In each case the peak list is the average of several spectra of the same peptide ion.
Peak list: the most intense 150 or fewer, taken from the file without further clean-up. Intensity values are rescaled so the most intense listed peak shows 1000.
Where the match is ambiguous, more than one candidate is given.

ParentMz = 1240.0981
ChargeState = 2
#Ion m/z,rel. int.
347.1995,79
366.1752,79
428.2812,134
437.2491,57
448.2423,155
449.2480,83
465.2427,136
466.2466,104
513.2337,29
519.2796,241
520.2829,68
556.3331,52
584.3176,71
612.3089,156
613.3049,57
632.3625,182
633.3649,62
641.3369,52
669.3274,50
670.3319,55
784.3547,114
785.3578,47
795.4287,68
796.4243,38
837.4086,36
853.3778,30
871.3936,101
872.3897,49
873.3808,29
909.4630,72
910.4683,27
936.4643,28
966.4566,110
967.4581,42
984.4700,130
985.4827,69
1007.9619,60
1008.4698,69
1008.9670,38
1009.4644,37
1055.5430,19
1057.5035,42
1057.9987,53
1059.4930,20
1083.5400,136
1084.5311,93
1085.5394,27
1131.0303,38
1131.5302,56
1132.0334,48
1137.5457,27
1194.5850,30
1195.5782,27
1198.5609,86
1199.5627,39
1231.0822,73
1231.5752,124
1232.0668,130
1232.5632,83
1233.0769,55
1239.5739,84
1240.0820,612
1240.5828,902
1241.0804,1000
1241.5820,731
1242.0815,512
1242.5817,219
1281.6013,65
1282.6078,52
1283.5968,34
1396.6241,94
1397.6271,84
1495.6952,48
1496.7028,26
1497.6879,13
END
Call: AFFVFGDSLVDSGNNNYLATTAR
Confidence in the match: secure
Chemical formula: C111H163N29O36
Order not shown by the fragments: A1-F2, T21-R23
Labelled peaks:
  347.1995 y3
  366.1752 b3
  437.2491 a4
  448.2423 y4
  449.2480 y4 isotope
  465.2427 b4
  519.2796 y5
  520.2829 y5 isotope
  584.3176 a5
  612.3089 b5
  613.3049 b5 isotope
  632.3625 y6
  633.3649 y6 isotope
  641.3369 a6
  669.3274 b6
  784.3547 b7
  785.3578 b7 isotope
  795.4287 y7
  796.4243 y7 isotope
  853.3778 b8-H2O
  871.3936 b8
  872.3897 b8 isotope
  873.3808 b8 2nd isotope
  909.4630 y8
  910.4683 y8 isotope
  966.4566 b9-H2O
  967.4581 b9-H2O isotope
  984.4700 b9
  985.4827 b9 isotope
  1007.9619 y19 2+
  1008.4698 y19 2+ isotope
  1008.9670 y19 2+ 2nd isotope
  1009.4644 y19 2+ 3rd isotope
  1055.5430 a10
  1057.5035 y20 2+
  1057.9987 y20 2+ isotope
  1083.5400 b10
  1084.5311 b10 isotope
  1085.5394 b10 2nd isotope
  1131.0303 y21 2+
  1131.5302 y21 2+ isotope
  1132.0334 y21 2+ 2nd isotope
  1137.5457 y10
  1194.5850 y11
  1195.5782 y11 isotope
  1198.5609 b11
  1199.5627 b11 isotope
  1231.0822 precursor-H2O 2+
  1231.5752 precursor-NH3 2+
  1232.0668 precursor-NH3 2+ isotope
  1232.5632 precursor-NH3 2+ 2nd isotope
  1233.0769 precursor-NH3 2+ 3rd isotope
  1240.0820 precursor 2+
  1240.5828 precursor 2+ isotope
  1241.0804 precursor 2+ 2nd isotope
  1241.5820 precursor 2+ 3rd isotope
  1281.6013 y12
  1282.6078 y12 isotope
  1283.5968 y12 2nd isotope
  1396.6241 y13
  1397.6271 y13 isotope
  1495.6952 y14
  1496.7028 y14 isotope
  1497.6879 y14 2nd isotope

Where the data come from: The sample derives from Zea mays. Fragmentation method: CID.